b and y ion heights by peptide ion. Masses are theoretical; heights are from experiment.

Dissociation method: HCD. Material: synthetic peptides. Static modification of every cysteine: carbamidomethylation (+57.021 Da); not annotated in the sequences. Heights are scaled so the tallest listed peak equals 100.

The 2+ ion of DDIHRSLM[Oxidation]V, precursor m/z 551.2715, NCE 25
118.086 2 y1
231.061 6 b2
265.122 21 y2
344.145 3 b3
362.672 2 b6^2+
378.206 4 y3
379.703 29 y6^2+
419.214 11 b7^2+
436.245 59 y7^2+
465.238 3 y4
481.204 12 b4
492.732 100 b8^2+
493.758 15 y8^2+
621.339 23 y5
637.305 9 b5
724.337 4 b6
758.398 27 y6
837.421 17 b7
871.482 2 y7

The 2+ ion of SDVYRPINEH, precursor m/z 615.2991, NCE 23
156.077 83 y1
203.066 6 b2
285.119 10 y2
302.135 10 b3
399.162 15 y3
464.735 6 y7^2+
473.243 2 b8^2+
514.270 76 y8^2+
537.764 4 b9^2+
571.783 6 y9^2+
609.299 27 y5
621.299 27 b5
765.400 9 y6
831.436 17 b7
928.464 18 y7
945.479 24 b8
1027.532 5 y8
1074.521 100 b9

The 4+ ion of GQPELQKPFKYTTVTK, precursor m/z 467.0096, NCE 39
147.113 87 y1
186.087 100 b2
248.160 99 y2
347.229 16 y3
362.206 3 y9^3+
420.745 5 y7^2+
448.277 18 y4
494.279 6 y8^2+
542.805 18 y9^2+
549.324 33 y5
560.650 6 y14^3+
606.853 10 y10^2+
670.882 3 y11^2+
712.388 45 y6
727.424 9 y12^2+
791.946 7 y13^2+
809.435 4 b14^2+
840.472 24 y14^2+
840.483 24 y7
987.551 12 y8
1084.604 56 y9
1212.699 9 y10

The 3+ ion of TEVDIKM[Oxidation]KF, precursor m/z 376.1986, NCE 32
166.086 64 y1
231.098 100 b2
285.159 13 y4^2+
294.181 41 y2
330.166 5 b3
341.701 63 y5^2+
399.215 30 y6^2+
441.217 59 y3
445.193 4 b4
448.749 15 y7^2+
513.270 5 y8^2+
569.312 81 y4
682.396 19 y5
797.423 38 y6

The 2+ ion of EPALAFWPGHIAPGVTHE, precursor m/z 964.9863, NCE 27
148.060 9 y1
227.103 4 b2
285.119 23 y2
298.140 5 b3
386.167 19 y3
411.224 10 b4
482.261 16 b5
557.786 6 y11^2+
629.329 26 b6
639.310 62 y6
650.825 7 y12^2+
710.347 26 y7
724.359 9 y13^2+
759.878 10 y14^2+
815.409 35 b7
816.420 10 y15^2+
823.431 8 y8
851.939 6 y16^2+
891.460 15 b17^2+
900.465 8 y17^2+
960.490 5 y9
1017.511 10 y10
1106.542 4 b10
1114.564 100 y11
1219.626 14 b11
1290.663 17 b12
1300.643 27 y12
1447.712 18 y13
1518.749 11 y14
1543.806 6 b15
1644.853 4 b16

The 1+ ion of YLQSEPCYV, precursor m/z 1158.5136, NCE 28
277.155 4 b2
405.213 8 b3
441.180 6 y3
538.233 100 y4
621.288 4 b5
1041.435 7 b8

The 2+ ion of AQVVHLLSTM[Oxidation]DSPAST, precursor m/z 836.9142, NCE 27
120.066 2 y1
200.103 13 b2
207.098 12 y2
278.135 2 y3
299.171 10 b3
375.187 82 y4
398.240 4 b4
462.219 8 y5
535.299 12 b5
548.795 2 b10^2+
606.308 7 b11^2+
648.383 33 b6
649.824 31 b12^2+
698.350 16 b13^2+
724.282 2 y7
733.869 18 b14^2+
761.467 59 b7
777.385 9 b15^2+
825.329 3 y8
848.499 20 b8
912.362 5 y9
949.547 8 b9
1025.446 2 y10
1096.582 10 b10
1211.609 25 b11
1275.589 3 y12
1298.641 100 b12
1374.657 3 y13
1466.731 14 b14
1473.725 2 y14

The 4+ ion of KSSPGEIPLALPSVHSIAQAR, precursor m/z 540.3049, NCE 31
175.119 3 y1
216.134 1 b2
229.124 1 b5^2+
246.156 2 y2
293.645 2 b6^2+
303.166 2 b3
350.187 2 b7^2+
355.865 2 y10^3+
374.215 2 y3
391.717 13 y7^2+
398.714 6 b8^2+
400.219 1 b4
441.251 5 y8^2+
445.252 9 y4
455.256 1 b9^2+
457.241 4 b5
484.767 6 y9^2+
487.284 34 y14^3+
490.774 2 b10^2+
533.294 100 y10^2+
534.295 17 b16^3+
547.316 1 b11^2+
558.336 7 y5
586.283 62 b6
589.836 19 y11^2+
619.351 1 y18^3+
625.354 33 y12^2+
645.368 25 y6
681.896 18 y13^2+
699.367 44 b7
730.423 26 y14^2+
782.427 20 y7
881.495 4 y8
909.504 4 b9
968.527 5 y9
980.541 5 b10
1065.580 38 y10
1178.664 2 y11
1249.701 2 y12

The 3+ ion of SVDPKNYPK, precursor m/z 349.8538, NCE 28
147.113 15 y1
187.108 33 b2
244.166 29 y2
302.135 18 b3
373.713 100 y6^2+
407.229 5 y3
521.272 23 y4
649.367 30 y5
746.420 8 y6